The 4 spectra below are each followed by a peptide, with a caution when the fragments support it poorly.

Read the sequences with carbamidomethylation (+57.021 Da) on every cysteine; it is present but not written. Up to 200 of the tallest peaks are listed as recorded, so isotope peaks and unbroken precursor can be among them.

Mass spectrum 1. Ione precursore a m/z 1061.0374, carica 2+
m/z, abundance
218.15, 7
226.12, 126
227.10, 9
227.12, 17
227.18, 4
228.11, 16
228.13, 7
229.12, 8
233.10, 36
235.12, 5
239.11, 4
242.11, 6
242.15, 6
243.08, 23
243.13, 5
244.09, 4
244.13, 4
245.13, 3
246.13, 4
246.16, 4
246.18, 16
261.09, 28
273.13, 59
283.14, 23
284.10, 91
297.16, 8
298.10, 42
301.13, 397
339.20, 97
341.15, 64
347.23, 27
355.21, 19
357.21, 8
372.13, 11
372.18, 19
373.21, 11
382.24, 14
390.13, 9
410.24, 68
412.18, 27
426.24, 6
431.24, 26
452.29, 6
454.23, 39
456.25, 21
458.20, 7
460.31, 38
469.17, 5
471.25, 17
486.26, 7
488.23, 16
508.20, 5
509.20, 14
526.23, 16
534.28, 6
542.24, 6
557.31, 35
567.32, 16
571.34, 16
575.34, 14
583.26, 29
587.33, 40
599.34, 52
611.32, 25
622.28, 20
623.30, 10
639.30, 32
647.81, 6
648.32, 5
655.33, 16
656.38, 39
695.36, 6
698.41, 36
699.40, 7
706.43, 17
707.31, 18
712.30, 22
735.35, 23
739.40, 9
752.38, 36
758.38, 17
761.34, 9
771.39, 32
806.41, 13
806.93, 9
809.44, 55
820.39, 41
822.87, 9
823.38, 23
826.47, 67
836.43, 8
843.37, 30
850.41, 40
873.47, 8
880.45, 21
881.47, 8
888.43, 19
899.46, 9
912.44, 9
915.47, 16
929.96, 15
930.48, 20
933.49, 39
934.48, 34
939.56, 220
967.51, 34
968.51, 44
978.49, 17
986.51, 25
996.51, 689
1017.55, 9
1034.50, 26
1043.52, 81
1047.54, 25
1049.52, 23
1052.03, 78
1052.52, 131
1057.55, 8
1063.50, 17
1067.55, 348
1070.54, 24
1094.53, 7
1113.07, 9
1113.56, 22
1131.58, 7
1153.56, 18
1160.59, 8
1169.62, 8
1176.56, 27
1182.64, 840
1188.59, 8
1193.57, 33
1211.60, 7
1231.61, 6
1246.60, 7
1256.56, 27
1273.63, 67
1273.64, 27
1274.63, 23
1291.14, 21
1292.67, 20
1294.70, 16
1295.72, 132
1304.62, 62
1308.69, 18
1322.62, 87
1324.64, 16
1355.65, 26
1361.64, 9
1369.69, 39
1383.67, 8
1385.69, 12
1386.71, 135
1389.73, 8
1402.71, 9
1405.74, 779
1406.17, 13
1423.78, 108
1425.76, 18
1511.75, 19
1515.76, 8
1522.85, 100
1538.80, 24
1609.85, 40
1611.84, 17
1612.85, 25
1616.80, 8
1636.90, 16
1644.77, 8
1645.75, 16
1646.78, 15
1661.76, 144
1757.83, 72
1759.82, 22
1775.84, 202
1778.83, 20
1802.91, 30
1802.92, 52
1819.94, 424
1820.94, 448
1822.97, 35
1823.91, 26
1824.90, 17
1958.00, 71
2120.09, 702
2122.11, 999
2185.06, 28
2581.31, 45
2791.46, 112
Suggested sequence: YHPNAENLLTSAAYDLTVK picked at isotope +1
Probability: 85%
Close rivals: n/a
Chemical formula: C95H146N24O31 | Taxon: Nematostella vectensis | Measured neutral mass: 2120.060 Da (M+1 peak)
Peak assignments:
* 1820.94 = y17 isotope
* 1819.94 = y17
* 301.13 = b2
* 1052.52 = b9
* 1052.03 = p-NH3²⁺
* 273.13 = a2
* 809.44 = y7
* 1802.92 = y17-NH3
* 968.51 = y9 isotope
* 460.31 = y4
* 967.51 = y9
* 583.26 = b5
* 347.23 = y3
* 1034.50 = b9-H2O
* 712.30 = b6
* 1153.56 = b10
* 246.18 = y2
* 575.34 = y5
* 647.81 = b12-NH3²⁺

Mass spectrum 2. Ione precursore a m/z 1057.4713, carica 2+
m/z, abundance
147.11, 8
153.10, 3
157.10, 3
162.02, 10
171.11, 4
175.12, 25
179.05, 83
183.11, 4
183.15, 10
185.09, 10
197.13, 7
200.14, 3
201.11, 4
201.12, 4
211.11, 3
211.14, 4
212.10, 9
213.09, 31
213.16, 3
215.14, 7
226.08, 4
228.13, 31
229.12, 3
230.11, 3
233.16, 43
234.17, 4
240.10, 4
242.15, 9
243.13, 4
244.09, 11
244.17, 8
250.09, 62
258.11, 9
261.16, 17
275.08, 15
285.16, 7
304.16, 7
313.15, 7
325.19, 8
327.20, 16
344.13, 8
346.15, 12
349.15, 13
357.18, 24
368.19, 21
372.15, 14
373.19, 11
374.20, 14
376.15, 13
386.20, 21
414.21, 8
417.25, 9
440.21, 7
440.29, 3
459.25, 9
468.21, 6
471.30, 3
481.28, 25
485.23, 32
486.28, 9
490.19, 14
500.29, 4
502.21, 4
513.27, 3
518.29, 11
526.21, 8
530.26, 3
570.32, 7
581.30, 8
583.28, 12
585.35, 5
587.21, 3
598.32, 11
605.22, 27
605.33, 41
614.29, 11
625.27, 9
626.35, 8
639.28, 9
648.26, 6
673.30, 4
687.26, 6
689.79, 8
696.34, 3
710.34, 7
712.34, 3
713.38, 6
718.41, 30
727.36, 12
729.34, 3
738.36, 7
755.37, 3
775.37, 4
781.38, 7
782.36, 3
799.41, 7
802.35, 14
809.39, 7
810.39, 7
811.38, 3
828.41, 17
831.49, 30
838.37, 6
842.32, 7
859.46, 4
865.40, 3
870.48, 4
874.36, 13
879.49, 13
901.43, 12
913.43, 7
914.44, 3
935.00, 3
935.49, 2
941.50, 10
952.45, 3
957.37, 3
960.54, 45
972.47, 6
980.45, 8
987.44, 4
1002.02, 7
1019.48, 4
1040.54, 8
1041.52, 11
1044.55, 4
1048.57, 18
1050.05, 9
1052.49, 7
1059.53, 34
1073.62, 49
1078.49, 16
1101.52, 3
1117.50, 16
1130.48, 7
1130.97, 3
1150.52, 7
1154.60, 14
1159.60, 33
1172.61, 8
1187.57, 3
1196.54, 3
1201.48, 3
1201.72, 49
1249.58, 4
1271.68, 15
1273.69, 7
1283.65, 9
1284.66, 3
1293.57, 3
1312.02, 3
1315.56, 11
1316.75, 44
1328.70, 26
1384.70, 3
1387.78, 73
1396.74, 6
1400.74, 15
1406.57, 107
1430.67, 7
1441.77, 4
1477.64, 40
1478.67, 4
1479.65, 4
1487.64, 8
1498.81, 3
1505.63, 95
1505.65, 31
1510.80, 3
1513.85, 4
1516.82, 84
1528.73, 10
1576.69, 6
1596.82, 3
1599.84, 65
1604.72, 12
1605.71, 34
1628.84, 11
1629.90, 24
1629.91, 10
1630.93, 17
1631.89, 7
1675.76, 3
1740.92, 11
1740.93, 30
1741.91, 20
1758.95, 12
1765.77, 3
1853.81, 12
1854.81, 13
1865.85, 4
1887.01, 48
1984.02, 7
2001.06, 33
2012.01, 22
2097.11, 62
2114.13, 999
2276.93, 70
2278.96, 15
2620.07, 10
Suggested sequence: FLPDYNDVYLHCEVVAC
Probability: 65%
Close rivals: n/a
Measured neutral mass: 2112.928 Da
Peak assignments:
* 179.05 = y1
* 250.09 = y2
* 233.16 = a2
* 261.16 = b2
* 874.36 = y7
* 349.15 = y3
* 987.44 = y8
* 1249.58 = y10
* 234.17 = a2 isotope
* 1765.77 = b14

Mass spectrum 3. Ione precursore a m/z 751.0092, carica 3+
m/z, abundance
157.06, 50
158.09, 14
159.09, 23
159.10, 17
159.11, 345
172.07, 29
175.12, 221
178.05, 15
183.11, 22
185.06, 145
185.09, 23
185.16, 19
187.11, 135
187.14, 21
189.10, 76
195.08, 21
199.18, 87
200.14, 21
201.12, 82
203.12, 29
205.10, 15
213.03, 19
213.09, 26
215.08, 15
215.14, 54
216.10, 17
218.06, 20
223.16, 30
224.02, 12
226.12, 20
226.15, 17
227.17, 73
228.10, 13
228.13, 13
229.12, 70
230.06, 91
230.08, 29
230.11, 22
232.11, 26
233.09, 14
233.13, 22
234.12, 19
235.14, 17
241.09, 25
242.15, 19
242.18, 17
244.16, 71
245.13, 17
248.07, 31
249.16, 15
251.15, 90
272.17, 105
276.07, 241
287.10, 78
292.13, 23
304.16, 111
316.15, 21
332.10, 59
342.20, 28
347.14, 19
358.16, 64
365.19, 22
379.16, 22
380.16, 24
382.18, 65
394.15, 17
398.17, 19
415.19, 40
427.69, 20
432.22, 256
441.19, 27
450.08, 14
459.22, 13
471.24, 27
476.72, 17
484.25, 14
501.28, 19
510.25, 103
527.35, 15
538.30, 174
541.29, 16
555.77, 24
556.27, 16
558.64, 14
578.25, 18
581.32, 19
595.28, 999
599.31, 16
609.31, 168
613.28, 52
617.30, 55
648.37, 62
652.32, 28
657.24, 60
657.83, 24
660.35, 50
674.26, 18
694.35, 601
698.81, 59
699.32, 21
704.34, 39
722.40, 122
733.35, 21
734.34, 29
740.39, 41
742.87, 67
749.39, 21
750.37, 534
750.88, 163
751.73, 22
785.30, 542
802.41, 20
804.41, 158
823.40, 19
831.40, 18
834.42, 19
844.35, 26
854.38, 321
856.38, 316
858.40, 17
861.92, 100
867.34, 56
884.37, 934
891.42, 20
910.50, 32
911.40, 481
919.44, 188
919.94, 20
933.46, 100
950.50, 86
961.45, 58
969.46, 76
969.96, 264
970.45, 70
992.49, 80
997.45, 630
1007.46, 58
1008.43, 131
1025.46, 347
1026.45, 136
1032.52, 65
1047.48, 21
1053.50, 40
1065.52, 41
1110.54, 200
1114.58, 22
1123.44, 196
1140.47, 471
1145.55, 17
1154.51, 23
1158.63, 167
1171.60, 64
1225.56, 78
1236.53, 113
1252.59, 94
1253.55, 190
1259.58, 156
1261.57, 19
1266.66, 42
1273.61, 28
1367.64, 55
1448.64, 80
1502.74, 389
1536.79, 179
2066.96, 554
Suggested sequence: CDPFHQVLLDNGCVYQER picked at isotope +1
Probability: 99%
Close rivals: n/a
Chemical formula: C96H144N28O31S2 | Taxon: Nematostella vectensis | Measured neutral mass: 2250.006 Da (M+1 peak)
Peak assignments:
* 595.28 = y4
* 884.37 = b7
* 997.45 = b8
* 694.35 = y5
* 785.30 = b6
* 911.40 = y7
* 1140.47 = y9
* 854.38 = y6
* 856.38 = a7
* 432.22 = y3
* 276.07 = b2
* 175.12 = y1
* 1110.54 = b9
* 1123.44 = y9-NH3
* 1253.55 = y10
* 609.31 = int(PFHQV)
* 1008.43 = y8-NH3
* 722.40 = int(PFHQVL)
* 1236.53 = y10-NH3
* 304.16 = y2
* 510.25 = int(PFHQ)
* 199.18 = int(LL-CO)
* 201.12 = int(LD-CO)
* 287.10 = int(DNG)
* 1225.56 = b10
* 969.46 = a8
* 227.17 = int(LL)
* 970.45 = a8 isotope
* 229.12 = int(LD)
* 382.18 = int(PFH)
* 657.24 = b5
* 698.81 = b12²⁺
* 332.10 = int(NGC)
* 867.34 = b7-NH3
* 613.28 = b10²⁺
* 415.19 = y3-NH3
* 248.07 = a2
* 172.07 = int(NG)
* 230.08 = int(DN)
* 342.20 = int(LLD)
* 213.09 = int(DP)
* 555.77 = b9²⁺
* 185.09 = int(DP-CO)
* 292.13 = int(YQ)
* 200.14 = int(QV-CO)
* 733.35 = y12²⁺
* 218.06 = int(GC)
* 427.69 = y6²⁺
* 578.25 = y4-NH3
* 245.13 = int(PF)
* 158.09 = y1-NH3
* 228.13 = int(QV)

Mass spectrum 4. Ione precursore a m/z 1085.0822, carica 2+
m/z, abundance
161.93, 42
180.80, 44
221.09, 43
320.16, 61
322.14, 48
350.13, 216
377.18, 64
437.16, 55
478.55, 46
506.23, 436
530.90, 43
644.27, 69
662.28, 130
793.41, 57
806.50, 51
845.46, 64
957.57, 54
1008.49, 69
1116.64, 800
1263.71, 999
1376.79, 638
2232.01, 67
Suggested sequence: [Carbamyl]-IYGESSLIFPLLVAETFAR
Probability: 40%
Close rivals: n/a
Measured neutral mass: 2168.150 Da
Peak assignments:
* 1263.71 = y11
* 1116.64 = y10
* 1376.79 = y12
* 506.23 = b4
* 350.13 = int(YGE)
* 662.28 = b6-H2O
* 377.18 = b3
* 320.16 = b2
* 793.41 = y7
* 437.16 = int(YGES)
* 221.09 = int(YG)

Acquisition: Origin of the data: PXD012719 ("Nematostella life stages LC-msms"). Origin (species): Nematostella vectensis. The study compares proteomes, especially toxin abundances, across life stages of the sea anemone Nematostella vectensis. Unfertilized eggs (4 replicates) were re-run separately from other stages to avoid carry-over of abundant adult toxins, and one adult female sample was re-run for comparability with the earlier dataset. Proteins were cut into peptides with trypsin. These spectra were measured on Q Exactive. Processing: isotope clusters collapsed and converted to charge 1; other peaks left as measured.